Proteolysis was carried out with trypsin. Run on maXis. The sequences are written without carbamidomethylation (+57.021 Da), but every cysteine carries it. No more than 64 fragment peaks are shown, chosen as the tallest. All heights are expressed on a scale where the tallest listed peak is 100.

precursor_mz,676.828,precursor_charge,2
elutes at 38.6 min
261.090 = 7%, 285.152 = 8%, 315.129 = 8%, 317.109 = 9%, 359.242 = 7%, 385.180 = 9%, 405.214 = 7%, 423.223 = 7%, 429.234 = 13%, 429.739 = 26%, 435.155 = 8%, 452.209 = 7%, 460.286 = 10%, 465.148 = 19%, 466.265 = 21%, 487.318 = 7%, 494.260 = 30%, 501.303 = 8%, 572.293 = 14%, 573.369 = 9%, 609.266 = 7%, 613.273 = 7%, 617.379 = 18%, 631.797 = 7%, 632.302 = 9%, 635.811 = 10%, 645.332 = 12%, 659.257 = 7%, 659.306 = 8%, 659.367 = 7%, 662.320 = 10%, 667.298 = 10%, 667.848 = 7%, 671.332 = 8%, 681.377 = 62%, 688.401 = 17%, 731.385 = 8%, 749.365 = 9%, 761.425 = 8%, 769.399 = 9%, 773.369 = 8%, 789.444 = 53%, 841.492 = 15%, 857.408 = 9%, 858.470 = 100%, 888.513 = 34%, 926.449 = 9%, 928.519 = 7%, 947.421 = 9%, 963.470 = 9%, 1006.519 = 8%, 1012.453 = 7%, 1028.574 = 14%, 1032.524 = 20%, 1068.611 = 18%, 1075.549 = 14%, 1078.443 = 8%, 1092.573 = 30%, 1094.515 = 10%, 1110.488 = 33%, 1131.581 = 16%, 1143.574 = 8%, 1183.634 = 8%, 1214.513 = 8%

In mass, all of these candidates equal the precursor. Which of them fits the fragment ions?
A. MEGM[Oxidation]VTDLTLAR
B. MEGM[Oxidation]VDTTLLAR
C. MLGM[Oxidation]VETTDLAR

Candidate A.

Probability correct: 98%
Peak labels:
261.090 → b2
359.242 → y3
429.234 → int(VTDL)
460.286 → y4
465.148 → b4
573.369 → y5
688.401 → y6
789.444 → y7
888.513 → y8
1028.574 → y10-CH4SO
1075.549 → y10-NH3
1092.573 → y10
Apparently also in the isolation window: APDPLPPYPASVK [z=2] - b5 494.260, y5 501.303, y8 858.470, y10 1068.611, y11 1183.634